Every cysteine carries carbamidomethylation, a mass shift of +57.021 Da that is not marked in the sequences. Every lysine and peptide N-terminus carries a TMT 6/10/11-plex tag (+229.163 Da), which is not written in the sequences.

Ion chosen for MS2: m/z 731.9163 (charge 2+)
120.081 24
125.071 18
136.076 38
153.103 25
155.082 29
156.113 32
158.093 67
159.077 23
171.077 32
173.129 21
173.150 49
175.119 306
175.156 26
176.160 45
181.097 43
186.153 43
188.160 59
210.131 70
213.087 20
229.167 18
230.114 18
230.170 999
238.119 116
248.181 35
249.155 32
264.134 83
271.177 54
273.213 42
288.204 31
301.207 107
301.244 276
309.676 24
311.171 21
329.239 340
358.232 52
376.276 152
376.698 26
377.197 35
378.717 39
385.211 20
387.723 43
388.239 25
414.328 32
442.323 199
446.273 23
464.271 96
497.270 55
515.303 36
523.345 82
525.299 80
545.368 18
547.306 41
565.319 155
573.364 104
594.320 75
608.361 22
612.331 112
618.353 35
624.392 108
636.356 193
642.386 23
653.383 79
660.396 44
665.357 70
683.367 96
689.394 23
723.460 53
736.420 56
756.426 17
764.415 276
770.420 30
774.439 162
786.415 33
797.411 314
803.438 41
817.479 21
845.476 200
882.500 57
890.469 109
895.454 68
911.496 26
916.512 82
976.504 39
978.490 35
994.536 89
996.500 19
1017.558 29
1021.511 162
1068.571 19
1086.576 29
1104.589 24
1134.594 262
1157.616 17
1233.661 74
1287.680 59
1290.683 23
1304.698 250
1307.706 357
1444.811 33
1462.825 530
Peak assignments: 158.093 [y1-NH3]; 175.119 [y1]; 230.170 [whole tag]; 271.177 [y2-NH3]; 288.204 [y2]; 301.244 [a1]; 329.239 [b1]; 414.328 [a2]; 442.323 [b2]; 446.273 [y4]; 545.368 [a3]; 573.364 [b3]; 618.353 [y6]; 642.386 [b4-H2O]; 660.396 [b4]; 689.394 [y7]; 756.426 [b5-H2O]; 774.439 [b5]; 786.415 [y8-NH3]; 803.438 [y8]; 817.479 [a6]; 845.476 [b6]; 890.469 [y9]; 916.512 [b7]; 1017.558 [b8]; 1021.511 [y10]; 1086.576 [b9-H2O]; 1104.589 [b9]; 1134.594 [y11]; 1157.616 [b10-H2O]; 1462.825 [precursor]
Ranked matches:
- VLMSNAATSALR - very high, 99%
Elemental formula: C59[13C]4H112N17[15N]O19S
Monoisotopic mass: 1461.8176 Da
Precursor error: +0.3 ppm
Observed mass: 1461.818 Da
Order not fixed by the main ion series: none

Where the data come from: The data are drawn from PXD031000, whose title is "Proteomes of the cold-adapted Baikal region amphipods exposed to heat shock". The study compares the proteome response to acute heat shock in three amphipod species, two cold-adapted endemics and one widespread Holarctic species. Animals acclimated at 6 °C were exposed to 24.6 °C or kept at 6 °C for 24 h, with additional pre-exposure controls and a pooled reference, multiplexed by TMT 10-plex labelling. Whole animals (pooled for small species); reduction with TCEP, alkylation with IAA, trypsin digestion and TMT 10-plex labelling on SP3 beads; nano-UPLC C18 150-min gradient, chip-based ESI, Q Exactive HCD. The sample: organism: Eulimnogammarus cyaneus; material: whole body; mixed conditions: heat shock (24.6 °C, 24 h), control 6 °C before and after exposition, pooled reference. Proteolysis was carried out with trypsin. Instrument used: Q Exactive. Multiply charged fragments may be listed at their singly charged m/z, since the data were charge-deconvoluted.